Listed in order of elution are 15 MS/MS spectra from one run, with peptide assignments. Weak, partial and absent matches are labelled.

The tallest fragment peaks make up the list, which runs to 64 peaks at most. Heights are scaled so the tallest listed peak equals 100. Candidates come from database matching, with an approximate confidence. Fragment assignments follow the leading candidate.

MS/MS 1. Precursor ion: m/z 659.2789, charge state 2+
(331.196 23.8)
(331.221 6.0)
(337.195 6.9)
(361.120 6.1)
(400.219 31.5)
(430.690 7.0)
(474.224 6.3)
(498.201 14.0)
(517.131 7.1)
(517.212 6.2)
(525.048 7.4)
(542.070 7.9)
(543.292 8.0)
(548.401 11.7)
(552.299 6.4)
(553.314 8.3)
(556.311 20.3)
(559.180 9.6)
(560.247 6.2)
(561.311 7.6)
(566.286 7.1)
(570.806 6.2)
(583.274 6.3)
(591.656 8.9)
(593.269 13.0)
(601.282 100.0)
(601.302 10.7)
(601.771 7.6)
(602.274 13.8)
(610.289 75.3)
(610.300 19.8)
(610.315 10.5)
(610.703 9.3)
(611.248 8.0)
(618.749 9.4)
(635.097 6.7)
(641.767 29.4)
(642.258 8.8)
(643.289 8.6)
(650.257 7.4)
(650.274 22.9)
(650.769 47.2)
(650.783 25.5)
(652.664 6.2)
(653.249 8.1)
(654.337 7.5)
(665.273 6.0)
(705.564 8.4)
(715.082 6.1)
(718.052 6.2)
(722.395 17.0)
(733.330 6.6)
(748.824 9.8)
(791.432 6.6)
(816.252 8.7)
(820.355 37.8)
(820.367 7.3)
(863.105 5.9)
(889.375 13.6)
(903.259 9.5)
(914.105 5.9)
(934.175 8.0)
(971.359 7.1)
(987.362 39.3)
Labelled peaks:
331.196  y3
400.219  b4-H3PO4
498.201  b4
556.311  y5
610.289  prec-H3PO4++
650.274  prec-H2O++
650.769  prec-NH3++
722.395  y7-H3PO4
820.355  y7
889.375  b8-H3PO4
987.362  b8
Candidates, best first:
1) KT(ph)STPS(ph)PQPSK: weak
2) KTS(ph)TPS(ph)PQPSK: very weak
3) KTST(ph)PS(ph)PQPSK: very weak
Protein: Structural maintenance of chromosomes protein 5 (SMC5, Q8IY18)
Measured neutral mass: 1316.543 Da

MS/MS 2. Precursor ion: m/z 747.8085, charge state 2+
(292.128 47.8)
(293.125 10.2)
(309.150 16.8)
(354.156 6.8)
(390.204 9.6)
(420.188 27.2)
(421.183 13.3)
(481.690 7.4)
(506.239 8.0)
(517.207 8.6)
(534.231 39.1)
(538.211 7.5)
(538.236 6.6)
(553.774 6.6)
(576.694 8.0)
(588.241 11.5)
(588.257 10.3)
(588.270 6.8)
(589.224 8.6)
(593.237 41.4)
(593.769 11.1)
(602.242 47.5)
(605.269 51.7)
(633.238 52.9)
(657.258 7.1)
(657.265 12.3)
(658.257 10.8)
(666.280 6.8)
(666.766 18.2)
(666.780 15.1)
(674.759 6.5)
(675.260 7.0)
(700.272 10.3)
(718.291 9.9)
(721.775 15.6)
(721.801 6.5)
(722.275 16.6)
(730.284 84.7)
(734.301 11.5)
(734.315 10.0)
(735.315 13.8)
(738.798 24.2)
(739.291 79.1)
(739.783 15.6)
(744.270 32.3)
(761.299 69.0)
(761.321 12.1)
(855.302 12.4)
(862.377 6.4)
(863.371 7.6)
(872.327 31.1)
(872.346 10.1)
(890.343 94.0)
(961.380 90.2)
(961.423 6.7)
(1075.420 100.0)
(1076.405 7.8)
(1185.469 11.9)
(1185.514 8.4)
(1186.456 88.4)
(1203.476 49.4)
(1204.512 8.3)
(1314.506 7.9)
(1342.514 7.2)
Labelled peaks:
292.128  b2
390.204  y4
420.188  b3
506.239  a4
517.207  b4-NH3
534.231  b4
538.211  y9++
588.241  b5-NH3
593.237  y10-H2O++
602.242  y10++
605.269  b5
633.238  y5
657.265  y11-H2O++
666.280  y11++
734.315  b6
738.798  prec-H2O++
739.291  prec-NH3++
744.270  y6-NH3
761.299  y6
862.377  b7
872.327  y7-H2O
890.343  y7
961.380  y8
1075.420  y9
1185.469  y10-H2O
1186.456  y10-NH3
1203.476  y10
1314.506  y11-NH3
Candidates, best first:
1) YQQNAEQY(ph)GGTR: very strong
Calculated monoisotopic mass: 1493.5936 Da
Intensity explained: 71%
Protein: Histone-lysine N-methyltransferase SETD2 (SETD2, Q9BYW2)
Measured neutral mass: 1493.602 Da

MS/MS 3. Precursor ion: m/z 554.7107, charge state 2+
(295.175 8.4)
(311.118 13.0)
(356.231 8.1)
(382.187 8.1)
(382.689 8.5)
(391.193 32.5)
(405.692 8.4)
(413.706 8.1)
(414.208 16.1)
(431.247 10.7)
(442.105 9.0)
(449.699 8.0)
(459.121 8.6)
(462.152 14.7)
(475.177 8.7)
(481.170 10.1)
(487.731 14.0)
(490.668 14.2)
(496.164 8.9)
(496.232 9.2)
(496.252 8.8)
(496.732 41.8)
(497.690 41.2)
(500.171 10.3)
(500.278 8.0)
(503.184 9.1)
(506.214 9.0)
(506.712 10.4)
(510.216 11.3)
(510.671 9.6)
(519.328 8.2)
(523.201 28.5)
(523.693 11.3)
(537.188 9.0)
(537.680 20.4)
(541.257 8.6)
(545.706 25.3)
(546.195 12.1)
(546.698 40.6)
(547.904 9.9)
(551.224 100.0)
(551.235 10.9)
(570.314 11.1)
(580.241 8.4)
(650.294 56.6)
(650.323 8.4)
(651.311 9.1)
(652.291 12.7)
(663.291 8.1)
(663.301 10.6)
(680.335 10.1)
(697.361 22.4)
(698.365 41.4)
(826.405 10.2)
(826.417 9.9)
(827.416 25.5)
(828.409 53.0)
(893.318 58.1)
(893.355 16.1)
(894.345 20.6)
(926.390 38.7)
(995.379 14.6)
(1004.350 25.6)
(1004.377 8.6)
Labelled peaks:
391.193  y3
442.105  b3-NH3
459.121  b3
497.690  y7++
545.706  prec-H2O++
546.195  prec-NH3++
551.224  y4
650.294  y5
893.318  y6
Candidates, best first:
1) NTY(ph)VC(cam)SER: very strong
Calculated monoisotopic mass: 1107.4056 Da
Intensity explained: 30%
Protein: MAP/microtubule affinity-regulating kinase 3 (MARK3, P27448)
Measured neutral mass: 1107.407 Da

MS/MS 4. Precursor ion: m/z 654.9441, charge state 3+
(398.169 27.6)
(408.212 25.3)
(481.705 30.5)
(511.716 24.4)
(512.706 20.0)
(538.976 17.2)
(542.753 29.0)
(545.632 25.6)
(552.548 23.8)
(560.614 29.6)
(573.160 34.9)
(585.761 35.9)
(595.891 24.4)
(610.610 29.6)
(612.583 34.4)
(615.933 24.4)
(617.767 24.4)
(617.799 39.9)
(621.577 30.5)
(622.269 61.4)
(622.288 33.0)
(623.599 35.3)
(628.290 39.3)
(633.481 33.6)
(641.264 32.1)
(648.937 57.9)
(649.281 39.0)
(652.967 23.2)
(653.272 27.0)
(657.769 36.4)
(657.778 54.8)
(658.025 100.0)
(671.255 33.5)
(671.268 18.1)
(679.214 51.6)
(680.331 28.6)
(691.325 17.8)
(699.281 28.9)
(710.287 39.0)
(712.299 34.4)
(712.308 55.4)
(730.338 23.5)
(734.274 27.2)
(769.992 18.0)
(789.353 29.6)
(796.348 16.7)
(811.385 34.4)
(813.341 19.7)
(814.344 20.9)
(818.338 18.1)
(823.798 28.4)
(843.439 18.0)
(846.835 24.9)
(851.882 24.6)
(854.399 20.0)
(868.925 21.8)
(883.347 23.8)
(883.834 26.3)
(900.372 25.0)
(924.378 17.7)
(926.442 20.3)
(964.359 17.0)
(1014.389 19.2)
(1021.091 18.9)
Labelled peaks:
398.169  y7-H2O++
511.716  b10++
622.288  prec-H3PO4+++
641.264  y5
648.937  prec-H2O+++
653.272  b13-NH3++
712.299  y6
712.308  b14++
813.341  y7
818.338  b8-H2O
843.439  y8-H3PO4
924.378  y8-NH3
Candidates, best first:
1) T(ph)PASKSPSEGQTATTS(ph)PR: very weak
2) TPASKS(ph)PSEGQTATTS(ph)PR: very weak
3) T(ph)PASKSPSEGQTAT(ph)TSPR: very weak
4) T(ph)PASKSPSEGQTATT(ph)SPR: very weak
Measured neutral mass: 1961.810 Da

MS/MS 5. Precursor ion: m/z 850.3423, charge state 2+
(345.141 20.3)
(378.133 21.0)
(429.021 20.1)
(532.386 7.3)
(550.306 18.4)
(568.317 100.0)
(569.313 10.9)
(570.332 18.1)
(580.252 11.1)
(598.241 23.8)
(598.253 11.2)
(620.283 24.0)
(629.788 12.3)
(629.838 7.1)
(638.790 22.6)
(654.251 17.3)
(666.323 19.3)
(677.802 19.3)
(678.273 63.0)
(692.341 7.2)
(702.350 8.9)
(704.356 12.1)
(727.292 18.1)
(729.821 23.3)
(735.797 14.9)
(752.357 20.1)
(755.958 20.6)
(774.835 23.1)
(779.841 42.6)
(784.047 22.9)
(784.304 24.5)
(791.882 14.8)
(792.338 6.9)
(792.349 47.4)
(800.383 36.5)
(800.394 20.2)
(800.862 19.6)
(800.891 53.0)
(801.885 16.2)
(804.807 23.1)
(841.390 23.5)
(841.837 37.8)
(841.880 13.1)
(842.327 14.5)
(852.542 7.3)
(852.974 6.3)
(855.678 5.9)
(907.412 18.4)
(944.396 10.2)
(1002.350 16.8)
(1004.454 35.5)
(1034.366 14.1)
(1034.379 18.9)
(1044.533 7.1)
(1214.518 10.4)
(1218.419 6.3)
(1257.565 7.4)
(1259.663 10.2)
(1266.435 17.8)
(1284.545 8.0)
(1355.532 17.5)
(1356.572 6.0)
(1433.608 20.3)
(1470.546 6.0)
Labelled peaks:
345.141  b3
568.317  y5
598.253  b6-H3PO4
678.273  y12++
735.797  y13++
841.837  prec-NH3++
907.412  y8
1004.454  y9
1034.379  b10-H3PO4
1257.565  y12-H3PO4
1355.532  y12
1356.572  b13-H3PO4
1470.546  y13
Candidates, best first:
1) TQDPSS(ph)PGTT(ph)PPQAR: weak
2) TQDPSS(ph)PGT(ph)TPPQAR: very weak
3) TQDPS(ph)SPGTT(ph)PPQAR: very weak
Protein: Chromatin assembly factor 1 subunit B (CHAF1B, Q13112)
Measured neutral mass: 1698.670 Da

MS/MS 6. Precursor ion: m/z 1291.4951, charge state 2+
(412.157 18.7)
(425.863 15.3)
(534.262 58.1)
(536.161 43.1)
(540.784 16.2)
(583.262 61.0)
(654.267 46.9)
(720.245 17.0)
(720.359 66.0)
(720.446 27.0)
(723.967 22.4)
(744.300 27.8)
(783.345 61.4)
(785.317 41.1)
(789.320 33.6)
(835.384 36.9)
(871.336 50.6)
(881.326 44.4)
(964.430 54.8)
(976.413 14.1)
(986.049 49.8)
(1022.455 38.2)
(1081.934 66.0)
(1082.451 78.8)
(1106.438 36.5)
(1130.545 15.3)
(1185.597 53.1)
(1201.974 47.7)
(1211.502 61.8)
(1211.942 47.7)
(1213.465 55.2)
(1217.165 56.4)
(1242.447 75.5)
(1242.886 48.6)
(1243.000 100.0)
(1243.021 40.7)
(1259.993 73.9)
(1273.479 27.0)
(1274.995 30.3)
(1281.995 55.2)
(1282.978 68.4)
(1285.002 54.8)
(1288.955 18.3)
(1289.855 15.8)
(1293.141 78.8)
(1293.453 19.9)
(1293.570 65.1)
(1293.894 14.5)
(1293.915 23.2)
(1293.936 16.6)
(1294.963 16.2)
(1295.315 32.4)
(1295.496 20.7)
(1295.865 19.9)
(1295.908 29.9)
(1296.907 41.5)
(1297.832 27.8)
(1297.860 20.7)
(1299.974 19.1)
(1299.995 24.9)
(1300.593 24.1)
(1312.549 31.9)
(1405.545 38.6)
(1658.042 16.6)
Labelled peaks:
534.262  y5
536.161  b5
720.359  y7
835.384  y8
964.430  y9
1282.978  prec-NH3++
Candidates, best first:
1) GTM(ox)DDISQEEGSS(ph)QGEDSVSGSQR: very weak
2) GTM(ox)DDIS(ph)QEEGSSQGEDSVSGSQR: very weak
3) GTM(ox)DDISQEEGS(ph)SQGEDSVSGSQR: very weak
Measured neutral mass: 2580.976 Da

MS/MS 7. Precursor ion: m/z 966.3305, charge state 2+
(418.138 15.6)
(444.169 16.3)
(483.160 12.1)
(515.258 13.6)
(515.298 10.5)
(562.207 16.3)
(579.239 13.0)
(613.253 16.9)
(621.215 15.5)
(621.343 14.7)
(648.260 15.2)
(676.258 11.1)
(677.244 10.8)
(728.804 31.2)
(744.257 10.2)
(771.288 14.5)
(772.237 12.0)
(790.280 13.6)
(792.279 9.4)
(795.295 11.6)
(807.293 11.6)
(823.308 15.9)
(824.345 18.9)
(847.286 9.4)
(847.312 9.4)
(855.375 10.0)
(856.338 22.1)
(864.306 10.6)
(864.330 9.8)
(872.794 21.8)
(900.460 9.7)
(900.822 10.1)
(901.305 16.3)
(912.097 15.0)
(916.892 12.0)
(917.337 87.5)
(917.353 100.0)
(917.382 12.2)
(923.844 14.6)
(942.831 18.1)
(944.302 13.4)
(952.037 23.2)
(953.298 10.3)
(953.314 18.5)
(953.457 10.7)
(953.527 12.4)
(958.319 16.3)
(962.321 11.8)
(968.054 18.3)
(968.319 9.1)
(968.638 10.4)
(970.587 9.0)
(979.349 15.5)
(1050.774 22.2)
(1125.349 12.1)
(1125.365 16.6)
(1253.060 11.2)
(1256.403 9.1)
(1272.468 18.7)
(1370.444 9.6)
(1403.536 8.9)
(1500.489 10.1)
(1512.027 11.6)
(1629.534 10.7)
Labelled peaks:
418.138  int(NMGD)
515.258  y6-H3PO4
562.207  b7
648.260  a8
676.258  b8
790.280  b9-NH3
807.293  b9
823.308  y17-H3PO4++
847.286  b10-NH3
864.306  b10
900.822  y18++
917.337  prec-H3PO4++
953.314  y8
962.321  b11-NH3
979.349  b11
1125.365  y10
1256.403  y11
1272.468  y12-H3PO4
1370.444  y12
1403.536  y13-H3PO4
1629.534  y15
Candidates, best first:
1) MGGGGAMNMGDPY(ph)GS(ph)GGQK: very strong
Calculated monoisotopic mass: 1930.6450 Da
Intensity explained: 34%
Protein: Splicing factor, proline- and glutamine-rich (SFPQ, P23246)
Measured neutral mass: 1930.646 Da

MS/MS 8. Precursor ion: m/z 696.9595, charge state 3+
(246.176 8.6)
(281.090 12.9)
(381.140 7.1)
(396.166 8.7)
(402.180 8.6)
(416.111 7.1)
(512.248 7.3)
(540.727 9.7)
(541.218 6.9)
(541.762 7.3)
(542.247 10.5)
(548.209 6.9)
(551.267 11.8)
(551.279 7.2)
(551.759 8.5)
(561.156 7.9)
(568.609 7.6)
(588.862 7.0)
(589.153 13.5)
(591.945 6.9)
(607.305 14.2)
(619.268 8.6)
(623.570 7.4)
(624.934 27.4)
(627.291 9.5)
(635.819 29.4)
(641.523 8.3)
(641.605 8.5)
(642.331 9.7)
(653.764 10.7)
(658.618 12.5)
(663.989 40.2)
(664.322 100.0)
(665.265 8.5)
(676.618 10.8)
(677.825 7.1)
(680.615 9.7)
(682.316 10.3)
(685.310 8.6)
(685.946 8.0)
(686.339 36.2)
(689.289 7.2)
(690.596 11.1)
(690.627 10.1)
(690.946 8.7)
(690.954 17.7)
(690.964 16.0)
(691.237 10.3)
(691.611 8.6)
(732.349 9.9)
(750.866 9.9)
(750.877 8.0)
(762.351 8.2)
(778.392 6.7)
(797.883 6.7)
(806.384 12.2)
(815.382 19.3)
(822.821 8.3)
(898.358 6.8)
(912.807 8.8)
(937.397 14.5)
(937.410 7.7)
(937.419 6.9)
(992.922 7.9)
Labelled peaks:
541.762  y10-H2O++
542.247  y10-NH3++
561.156  a4
589.153  b4
607.305  y11++
624.934  y16+++
635.819  y12++
658.618  y17+++
677.825  y13-NH3++
686.339  y13++
690.954  prec-H2O+++
750.866  y14++
778.392  y7
806.384  y15-H2O++
815.382  y15++
Candidates, best first:
1) DTY(ph)EETGLQGHPSQFSGR: strong
Calculated monoisotopic mass: 2087.8586 Da
Intensity explained: 29%
Protein: Ribonuclease P protein subunit p40 (RPP40, O75818)
Measured neutral mass: 2087.857 Da

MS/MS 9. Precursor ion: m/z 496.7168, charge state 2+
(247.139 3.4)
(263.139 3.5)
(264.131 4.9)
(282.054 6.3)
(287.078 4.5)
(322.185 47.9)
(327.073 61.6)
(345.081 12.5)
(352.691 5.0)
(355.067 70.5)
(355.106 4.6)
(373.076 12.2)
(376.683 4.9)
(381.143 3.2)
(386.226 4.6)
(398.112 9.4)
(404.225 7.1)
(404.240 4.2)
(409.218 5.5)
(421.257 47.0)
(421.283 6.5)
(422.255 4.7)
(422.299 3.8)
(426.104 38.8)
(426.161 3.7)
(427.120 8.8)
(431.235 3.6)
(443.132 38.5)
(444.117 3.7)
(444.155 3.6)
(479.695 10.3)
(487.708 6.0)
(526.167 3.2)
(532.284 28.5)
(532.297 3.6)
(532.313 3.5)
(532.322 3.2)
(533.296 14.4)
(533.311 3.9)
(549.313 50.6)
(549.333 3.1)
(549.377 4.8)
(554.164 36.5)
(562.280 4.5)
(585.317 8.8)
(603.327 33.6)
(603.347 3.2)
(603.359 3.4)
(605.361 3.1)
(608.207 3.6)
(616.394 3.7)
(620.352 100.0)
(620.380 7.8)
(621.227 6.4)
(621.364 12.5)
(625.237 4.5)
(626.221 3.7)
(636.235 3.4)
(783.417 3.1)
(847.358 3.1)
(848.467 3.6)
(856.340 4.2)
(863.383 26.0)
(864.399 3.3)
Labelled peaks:
322.185  y2
345.081  a2
355.067  b2-H2O
373.076  b2
404.225  y3-NH3
421.257  y3
426.104  b3-H2O
443.132  int(Y(ph)AQ)
444.117  b3
487.708  prec-H2O++
532.284  y4-NH3
549.313  y4
554.164  b4-H2O
603.327  y5-NH3
620.352  y5
863.383  y6
Candidates, best first:
1) EY(ph)AQVFR: very strong
Calculated monoisotopic mass: 991.4164 Da
Intensity explained: 65%
Measured neutral mass: 991.419 Da

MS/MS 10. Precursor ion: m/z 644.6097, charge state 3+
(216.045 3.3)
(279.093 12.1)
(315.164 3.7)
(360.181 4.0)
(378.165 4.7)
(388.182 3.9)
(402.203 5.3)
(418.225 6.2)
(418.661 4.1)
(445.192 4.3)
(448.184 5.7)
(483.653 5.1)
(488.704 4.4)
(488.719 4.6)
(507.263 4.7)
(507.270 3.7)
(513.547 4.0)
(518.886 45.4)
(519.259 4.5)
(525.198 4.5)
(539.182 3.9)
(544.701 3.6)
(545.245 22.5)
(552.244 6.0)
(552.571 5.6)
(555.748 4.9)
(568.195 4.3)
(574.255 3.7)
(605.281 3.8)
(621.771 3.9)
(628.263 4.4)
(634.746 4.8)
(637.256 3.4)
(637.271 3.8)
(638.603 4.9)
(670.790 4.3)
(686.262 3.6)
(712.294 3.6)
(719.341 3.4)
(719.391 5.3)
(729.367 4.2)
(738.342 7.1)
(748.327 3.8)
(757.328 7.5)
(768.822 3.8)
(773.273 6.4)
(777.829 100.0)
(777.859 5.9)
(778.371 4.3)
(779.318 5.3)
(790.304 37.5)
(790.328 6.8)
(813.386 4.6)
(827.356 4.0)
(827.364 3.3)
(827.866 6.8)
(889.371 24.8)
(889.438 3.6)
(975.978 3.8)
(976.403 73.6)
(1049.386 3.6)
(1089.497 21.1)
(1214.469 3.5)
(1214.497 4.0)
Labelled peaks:
279.093  b2
360.181  y7++
378.165  b3
507.270  y5
518.886  y13+++
628.263  y10++
638.603  prec-H2O+++
719.341  y7
768.822  y13-H2O++
777.829  y13++
827.364  y14++
Candidates, best first:
1) DYVPDSY(ph)RHPDAFGGR: strong
Calculated monoisotopic mass: 1930.7999 Da
Intensity explained: 32%
Protein: Protein PRRC2B (PRRC2B, Q5JSZ5)
Measured neutral mass: 1930.807 Da

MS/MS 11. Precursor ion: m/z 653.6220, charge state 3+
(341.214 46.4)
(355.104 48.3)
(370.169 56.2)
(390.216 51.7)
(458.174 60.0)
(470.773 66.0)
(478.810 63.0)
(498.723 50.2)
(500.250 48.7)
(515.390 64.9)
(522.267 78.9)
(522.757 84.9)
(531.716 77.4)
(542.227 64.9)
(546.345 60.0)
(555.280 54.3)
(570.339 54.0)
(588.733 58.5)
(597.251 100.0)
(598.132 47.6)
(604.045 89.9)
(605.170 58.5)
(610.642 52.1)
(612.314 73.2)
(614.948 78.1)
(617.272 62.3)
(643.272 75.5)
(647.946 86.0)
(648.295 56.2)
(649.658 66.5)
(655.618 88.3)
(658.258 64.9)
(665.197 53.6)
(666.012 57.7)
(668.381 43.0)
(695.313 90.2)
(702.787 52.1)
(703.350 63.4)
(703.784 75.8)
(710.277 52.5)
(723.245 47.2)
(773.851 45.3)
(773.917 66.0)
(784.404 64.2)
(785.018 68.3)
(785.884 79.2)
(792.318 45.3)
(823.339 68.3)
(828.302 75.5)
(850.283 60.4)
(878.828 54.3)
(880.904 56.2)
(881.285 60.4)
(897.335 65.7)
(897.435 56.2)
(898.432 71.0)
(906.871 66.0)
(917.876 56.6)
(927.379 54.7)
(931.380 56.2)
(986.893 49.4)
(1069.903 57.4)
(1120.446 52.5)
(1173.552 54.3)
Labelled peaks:
370.169  b3-NH3
458.174  y6++
522.757  b10++
531.716  y7++
555.280  b5
588.733  y9++
647.946  prec-NH3+++
668.381  b6
702.787  y11++
897.335  y6-H2O
897.435  b9
906.871  b15++
Candidates, best first:
1) TREPALDGGFQMHY(ph)EK: strong
Calculated monoisotopic mass: 1957.8394 Da
Intensity explained: 19%
Protein: EP300-interacting inhibitor of differentiation 1 (EID1, Q9Y6B2)
Measured neutral mass: 1957.844 Da

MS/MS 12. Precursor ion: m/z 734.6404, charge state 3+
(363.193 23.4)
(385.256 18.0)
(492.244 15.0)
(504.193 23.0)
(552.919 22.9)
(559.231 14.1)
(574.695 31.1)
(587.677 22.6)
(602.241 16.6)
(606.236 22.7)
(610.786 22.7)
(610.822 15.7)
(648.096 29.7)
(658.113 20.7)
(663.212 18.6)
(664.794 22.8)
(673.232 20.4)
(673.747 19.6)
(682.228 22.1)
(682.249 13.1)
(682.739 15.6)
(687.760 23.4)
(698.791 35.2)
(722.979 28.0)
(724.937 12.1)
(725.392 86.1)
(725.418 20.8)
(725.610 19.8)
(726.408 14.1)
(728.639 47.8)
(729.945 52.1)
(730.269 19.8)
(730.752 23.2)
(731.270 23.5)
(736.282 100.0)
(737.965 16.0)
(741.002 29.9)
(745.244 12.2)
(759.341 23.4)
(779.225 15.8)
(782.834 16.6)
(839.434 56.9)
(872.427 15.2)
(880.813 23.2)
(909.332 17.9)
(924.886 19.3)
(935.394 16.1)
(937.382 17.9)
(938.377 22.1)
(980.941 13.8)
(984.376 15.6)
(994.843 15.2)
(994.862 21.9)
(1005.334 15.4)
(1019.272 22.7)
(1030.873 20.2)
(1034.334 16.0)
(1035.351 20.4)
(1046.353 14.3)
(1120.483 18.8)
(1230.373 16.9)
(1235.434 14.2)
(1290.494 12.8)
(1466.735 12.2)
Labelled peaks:
385.256  y3
725.392  y6
728.639  prec-H2O+++
839.434  y7
1005.334  b8
Candidates, best first:
1) VTDDMY(ph)AEQTENPENPLR: weak
2) VTDDMYAEQT(ph)ENPENPLR: very weak
Measured neutral mass: 2200.899 Da

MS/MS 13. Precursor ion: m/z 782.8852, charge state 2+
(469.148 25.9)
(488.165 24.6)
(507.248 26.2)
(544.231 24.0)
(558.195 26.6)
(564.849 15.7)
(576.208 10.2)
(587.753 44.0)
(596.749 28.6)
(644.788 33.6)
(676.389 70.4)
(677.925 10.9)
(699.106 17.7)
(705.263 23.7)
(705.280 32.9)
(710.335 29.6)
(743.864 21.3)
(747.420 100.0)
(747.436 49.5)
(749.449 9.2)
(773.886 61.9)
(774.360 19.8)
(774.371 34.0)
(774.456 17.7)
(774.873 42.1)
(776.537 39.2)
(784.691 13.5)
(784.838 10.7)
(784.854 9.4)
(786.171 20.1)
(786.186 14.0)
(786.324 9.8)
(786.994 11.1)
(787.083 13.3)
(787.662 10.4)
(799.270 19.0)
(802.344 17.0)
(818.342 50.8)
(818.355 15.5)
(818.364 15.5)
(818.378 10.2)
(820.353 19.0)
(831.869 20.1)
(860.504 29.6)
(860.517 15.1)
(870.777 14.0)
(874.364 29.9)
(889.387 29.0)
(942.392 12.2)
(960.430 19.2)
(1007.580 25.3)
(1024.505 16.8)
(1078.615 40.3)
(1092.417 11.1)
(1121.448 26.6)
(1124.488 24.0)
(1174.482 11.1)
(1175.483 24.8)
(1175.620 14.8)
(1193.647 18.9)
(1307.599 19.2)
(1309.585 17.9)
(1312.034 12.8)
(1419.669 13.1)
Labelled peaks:
469.148  b3-H2O
544.231  b9-H2O++
558.195  b4
587.753  b10-H2O++
596.749  b10++
644.788  b11-NH3++
676.389  y6
705.263  b5
710.335  y12-NH3++
747.420  y7
773.886  prec-H2O++
774.371  prec-NH3++
774.873  prec-NH3++ M+1
818.342  b6
860.504  y8
889.387  b7
1007.580  y9
1078.615  y10
1174.482  b10-H2O
1175.483  b10-NH3
1175.620  y11-H2O
1193.647  y11
1419.669  y12-NH3
Candidates, best first:
1) KY(ph)DAFLASESLIK: very strong
Calculated monoisotopic mass: 1563.7586 Da
Intensity explained: 52%
Protein: Large ribosomal subunit protein uL1 (RPL10A, P62906)
Measured neutral mass: 1563.756 Da

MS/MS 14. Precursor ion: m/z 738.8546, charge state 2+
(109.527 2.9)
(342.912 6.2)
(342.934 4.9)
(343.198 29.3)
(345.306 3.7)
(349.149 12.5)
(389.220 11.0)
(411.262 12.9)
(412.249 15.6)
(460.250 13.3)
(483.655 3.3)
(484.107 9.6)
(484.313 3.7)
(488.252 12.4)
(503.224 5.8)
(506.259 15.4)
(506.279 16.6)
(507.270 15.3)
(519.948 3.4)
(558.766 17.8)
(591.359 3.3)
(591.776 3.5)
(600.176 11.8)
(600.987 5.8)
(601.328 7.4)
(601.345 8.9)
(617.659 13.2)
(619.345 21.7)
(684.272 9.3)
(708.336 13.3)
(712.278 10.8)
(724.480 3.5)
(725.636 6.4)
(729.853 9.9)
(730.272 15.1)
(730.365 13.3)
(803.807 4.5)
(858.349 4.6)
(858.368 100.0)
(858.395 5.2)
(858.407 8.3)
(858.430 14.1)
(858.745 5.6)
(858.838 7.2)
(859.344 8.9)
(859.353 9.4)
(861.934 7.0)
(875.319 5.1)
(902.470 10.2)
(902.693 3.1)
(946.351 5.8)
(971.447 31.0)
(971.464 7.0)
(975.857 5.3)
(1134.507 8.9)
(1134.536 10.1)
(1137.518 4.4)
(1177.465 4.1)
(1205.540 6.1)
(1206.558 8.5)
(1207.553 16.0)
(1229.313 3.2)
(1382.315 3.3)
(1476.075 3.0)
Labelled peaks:
343.198  b4
488.252  b5-H2O
503.224  y3
506.259  b5
601.328  b6-H2O
619.345  b6
729.853  prec-H2O++
858.368  y6
971.447  y7
1134.507  y8
1205.540  y9
Candidates, best first:
1) GTLAYLPEEY(ph)IK: strong
Calculated monoisotopic mass: 1475.6949 Da
Intensity explained: 36%
Protein: Interleukin-1 receptor-associated kinase 1 (IRAK1, P51617)
Measured neutral mass: 1475.695 Da

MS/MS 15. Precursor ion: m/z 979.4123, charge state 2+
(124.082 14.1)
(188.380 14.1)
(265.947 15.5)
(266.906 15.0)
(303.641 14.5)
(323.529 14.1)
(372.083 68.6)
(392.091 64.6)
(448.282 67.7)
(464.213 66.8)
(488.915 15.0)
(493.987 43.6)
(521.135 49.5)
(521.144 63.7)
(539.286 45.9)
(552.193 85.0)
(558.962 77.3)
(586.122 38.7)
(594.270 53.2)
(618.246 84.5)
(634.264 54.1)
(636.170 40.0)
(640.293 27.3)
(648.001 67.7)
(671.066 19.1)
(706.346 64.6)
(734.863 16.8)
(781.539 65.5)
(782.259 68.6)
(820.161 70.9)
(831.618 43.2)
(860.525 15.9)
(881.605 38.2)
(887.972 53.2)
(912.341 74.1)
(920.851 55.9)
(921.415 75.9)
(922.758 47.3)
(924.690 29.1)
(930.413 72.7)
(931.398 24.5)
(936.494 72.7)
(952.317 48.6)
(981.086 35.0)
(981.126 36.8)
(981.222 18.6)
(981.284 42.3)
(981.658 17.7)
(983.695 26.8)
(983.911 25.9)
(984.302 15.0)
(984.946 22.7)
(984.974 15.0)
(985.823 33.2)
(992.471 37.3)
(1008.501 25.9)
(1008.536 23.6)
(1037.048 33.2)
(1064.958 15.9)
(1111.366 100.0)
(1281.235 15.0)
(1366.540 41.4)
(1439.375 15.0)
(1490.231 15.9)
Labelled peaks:
392.091  b3
464.213  y4
521.135  b4
636.170  b5
706.346  y6
930.413  prec-H3PO4++
Candidates, best first:
1) HS(ph)SEDSDITSLIEAMDK: moderate
2) HSS(ph)EDSDITSLIEAMDK: very weak
Protein: Transmembrane protein 131 (TMEM131, Q92545)
Measured neutral mass: 1956.810 Da

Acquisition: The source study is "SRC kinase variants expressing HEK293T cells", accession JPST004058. Taxon: Homo sapiens. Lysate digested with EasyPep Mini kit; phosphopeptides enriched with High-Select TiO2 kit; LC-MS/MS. Recorded for this sample: strain: HEK293T; material: cell lysate; extract: TiO2 phosphopeptide enrichment. Protease for the digest: trypsin.